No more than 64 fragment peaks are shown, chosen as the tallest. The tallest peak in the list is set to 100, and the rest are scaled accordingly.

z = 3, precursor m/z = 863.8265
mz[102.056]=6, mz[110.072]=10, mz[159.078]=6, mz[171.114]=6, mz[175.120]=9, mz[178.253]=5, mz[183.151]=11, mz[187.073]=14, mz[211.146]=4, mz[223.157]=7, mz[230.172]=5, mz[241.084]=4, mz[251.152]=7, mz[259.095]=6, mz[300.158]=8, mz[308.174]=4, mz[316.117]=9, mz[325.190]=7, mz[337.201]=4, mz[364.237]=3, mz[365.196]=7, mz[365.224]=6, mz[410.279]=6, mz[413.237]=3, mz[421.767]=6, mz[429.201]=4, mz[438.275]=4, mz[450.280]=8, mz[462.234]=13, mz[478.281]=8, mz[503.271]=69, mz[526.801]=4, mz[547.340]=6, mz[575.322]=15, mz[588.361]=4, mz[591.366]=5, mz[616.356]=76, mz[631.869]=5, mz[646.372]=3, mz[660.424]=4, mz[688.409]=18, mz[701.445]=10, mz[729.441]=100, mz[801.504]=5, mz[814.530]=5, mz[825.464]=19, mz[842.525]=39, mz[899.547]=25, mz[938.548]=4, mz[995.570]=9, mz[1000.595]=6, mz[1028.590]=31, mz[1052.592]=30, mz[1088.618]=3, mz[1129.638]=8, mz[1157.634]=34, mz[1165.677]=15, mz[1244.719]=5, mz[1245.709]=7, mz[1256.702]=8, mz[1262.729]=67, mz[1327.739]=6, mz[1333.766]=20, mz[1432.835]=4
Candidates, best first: {"(tmt)-GTDIILGEEVAPLGGLHIIGTER": "99%"}
Modifications: a TMT 6/10/11-plex tag on the N-terminus; Elemental formula: C112[13C]4H194N29[15N]O36; Calculated monoisotopic mass: 2588.4377 Da; Precursor error: +7.7 ppm; Cleavages seen: 18 of 22; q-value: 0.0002; From protein: Protein translocase subunit SecA (secA, Q24MT3); Position in protein: 489-511; Observed mass: 2588.458 Da; Residues the ladder does not order: G1-D3, G20-E22
Peak labels: 102.056 (imm(E)) | 110.072 (imm(H)) | 159.078 (int GT) | 171.114 (int LG) | 175.120 (y1) | 183.151 (int PL-CO) | 187.073 (int GE) | 211.146 (int PL) | 223.157 (int LH-CO) | 230.172 (intact tag) | 241.084 (int EE-H2O) | 251.152 (int LH) | 259.095 (int EE) | 300.158 (int LGE) | 308.174 (int GLH) | 316.117 (int GEE) | 325.190 (int PLGG) | 364.237 (int LHI) | 365.196 (int GGLH) | 413.237 (y7^2) | 429.201 (int LGEE) | 438.275 (int PLGGL) | 462.234 (y4) | 503.271 (b3) | 526.801 (y10^2) | 575.322 (y5) | 588.361 (a4) | 616.356 (b4) | 631.869 (y12^2) | 688.409 (y6) | 701.445 (a5) | 729.441 (b5) | 814.530 (a6) | 825.464 (y7) | 842.525 (b6) | 899.547 (b7) | 938.548 (y8) | 995.570 (y9) | 1000.595 (a8) | 1028.590 (b8) | 1052.592 (y10) | 1129.638 (a9) | 1157.634 (b9) | 1165.677 (y11) | 1244.719 (y12-H2O) | 1245.709 (y12-NH3) | 1256.702 (b10) | 1262.729 (y12) | 1327.739 (b11) | 1333.766 (y13) | 1432.835 (y14)

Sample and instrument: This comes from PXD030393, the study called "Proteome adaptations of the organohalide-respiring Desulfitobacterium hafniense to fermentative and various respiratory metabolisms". Taxon: Desulfitobacterium hafniense DCB-2. Sample conditions: strain: DCB-2; material: cells; extract: OFF-Gel peptide fraction; fraction: 01. Protease: trypsin. Instrument and fragmentation method: Orbitrap Fusion Lumos, HCD.